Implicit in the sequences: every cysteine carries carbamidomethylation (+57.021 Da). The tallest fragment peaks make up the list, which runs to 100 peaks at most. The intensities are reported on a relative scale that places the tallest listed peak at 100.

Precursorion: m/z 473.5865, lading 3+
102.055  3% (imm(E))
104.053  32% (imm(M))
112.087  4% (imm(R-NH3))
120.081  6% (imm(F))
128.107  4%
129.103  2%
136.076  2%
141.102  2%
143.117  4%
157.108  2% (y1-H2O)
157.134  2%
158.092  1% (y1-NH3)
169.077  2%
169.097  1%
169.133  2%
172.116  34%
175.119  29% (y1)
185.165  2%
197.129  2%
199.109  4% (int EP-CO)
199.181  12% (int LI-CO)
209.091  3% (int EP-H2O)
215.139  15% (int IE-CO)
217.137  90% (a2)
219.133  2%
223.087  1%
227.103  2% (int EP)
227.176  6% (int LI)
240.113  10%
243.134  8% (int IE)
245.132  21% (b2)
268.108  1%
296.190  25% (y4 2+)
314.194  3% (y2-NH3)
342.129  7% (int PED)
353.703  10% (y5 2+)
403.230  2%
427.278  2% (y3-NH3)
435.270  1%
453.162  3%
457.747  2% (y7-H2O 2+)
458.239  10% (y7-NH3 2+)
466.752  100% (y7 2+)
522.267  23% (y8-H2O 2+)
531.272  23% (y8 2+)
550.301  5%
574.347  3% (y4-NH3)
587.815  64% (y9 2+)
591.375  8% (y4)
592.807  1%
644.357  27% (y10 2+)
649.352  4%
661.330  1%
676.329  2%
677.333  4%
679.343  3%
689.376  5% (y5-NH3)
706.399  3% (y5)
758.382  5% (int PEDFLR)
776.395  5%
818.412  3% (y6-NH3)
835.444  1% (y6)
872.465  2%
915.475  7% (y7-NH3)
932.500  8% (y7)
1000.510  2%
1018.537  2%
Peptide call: MLIEPEDFLRR - confident, 99%
Modifications: none; Chemical formula: C63H103N17O18S; Mass error: -0.8 ppm; Intensity explained: 84%; Bonds covered: 8 of 10; From protein: Nudix hydrolase (FRAAL1512, Q0RQK6); Location: 94-104; Organism: Frankia alni; Observed mass: 1417.738 Da; Residues whose order the peaks leave open: F8-R10

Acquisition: Species of origin: Frankia alni ACN14a. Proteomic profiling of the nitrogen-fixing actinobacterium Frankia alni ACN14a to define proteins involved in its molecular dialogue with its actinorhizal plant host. The sample: strain: ACN14a. Proteolysis was carried out with trypsin. Instrument for these spectra: Q Exactive.